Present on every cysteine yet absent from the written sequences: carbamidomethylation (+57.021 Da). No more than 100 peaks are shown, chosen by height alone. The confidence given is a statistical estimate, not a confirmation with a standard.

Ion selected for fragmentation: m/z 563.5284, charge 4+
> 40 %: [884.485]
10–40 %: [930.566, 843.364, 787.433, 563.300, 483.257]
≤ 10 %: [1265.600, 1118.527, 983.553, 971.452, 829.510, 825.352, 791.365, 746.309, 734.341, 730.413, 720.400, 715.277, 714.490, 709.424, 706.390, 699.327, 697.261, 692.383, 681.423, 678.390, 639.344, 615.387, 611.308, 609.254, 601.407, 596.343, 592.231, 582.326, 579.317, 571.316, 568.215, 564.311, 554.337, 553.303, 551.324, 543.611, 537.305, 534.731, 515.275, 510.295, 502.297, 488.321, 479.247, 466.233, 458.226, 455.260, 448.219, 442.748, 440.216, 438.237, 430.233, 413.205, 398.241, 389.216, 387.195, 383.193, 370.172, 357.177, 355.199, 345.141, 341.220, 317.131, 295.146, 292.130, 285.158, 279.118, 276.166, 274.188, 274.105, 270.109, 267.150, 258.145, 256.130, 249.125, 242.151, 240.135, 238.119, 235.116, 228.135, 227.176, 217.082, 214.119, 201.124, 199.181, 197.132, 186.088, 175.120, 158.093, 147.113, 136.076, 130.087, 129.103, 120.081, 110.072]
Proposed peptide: TDGALLVNAMFFKPHW[Dioxidation]DEK
Estimated confidence: 85%
Could also be: something unlisted, probability 15%
Chemical formula: C103H151N25O30S; Explained intensity: 28%; Backbone bonds with an ion: 14 of 18; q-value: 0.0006; Protein: Serpin H1 (SERPINH1, P50454); Protein positions: 195-213; Stretches of unproven order: T1-D2, A9-M10, W16-E18
Peak identities:
* 843.364 = y6
* 1118.527 = y8
* 746.309 = y5
* 971.452 = y7
* 791.365 = y12^2+
* 825.352 = y6-18
* 1265.600 = y9
* 553.303 = b6-18
* 609.254 = y4
* 120.081 = imm(F)
* 568.215 = int(PHW[Dioxidation]D)
* 458.226 = b5
* 129.103 = y1-18
* 571.316 = b6
* 440.216 = b5-18
* 697.261 = int(PHW[Dioxidation]DE)
* 734.341 = y11^2+
* 317.131 = int(NAM)
* 592.231 = y4-17
* 345.141 = b4
* 274.105 = b3
* 242.151 = int(GAL)
* 258.145 = y2-18
* 217.082 = b2
* 147.113 = y1
* 430.233 = a5
* 357.177 = int(DGAL)
* 110.072 = imm(H)
* 398.241 = int(LVNA)
* 130.087 = y1-17
* 285.158 = int(VNA)

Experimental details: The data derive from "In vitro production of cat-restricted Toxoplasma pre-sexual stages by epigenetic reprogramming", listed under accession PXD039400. The study's record names Homo sapiens and Toxoplasma gondii RH. The sample: strain: RH AP2XII-1 mAID / AP2XI-2 mAID; material: infected human foreskin fibroblast cells; genotype: AP2XII-1 and AP2XI-2 conditional double knockdown (auxin-inducible degron); treatment: indole-3-acetic acid (AP2 depletion); time: 48 h; medium: DMEM with 10% fetal bovine serum. Protease: trypsin. MS/MS acquired on Q Exactive HF.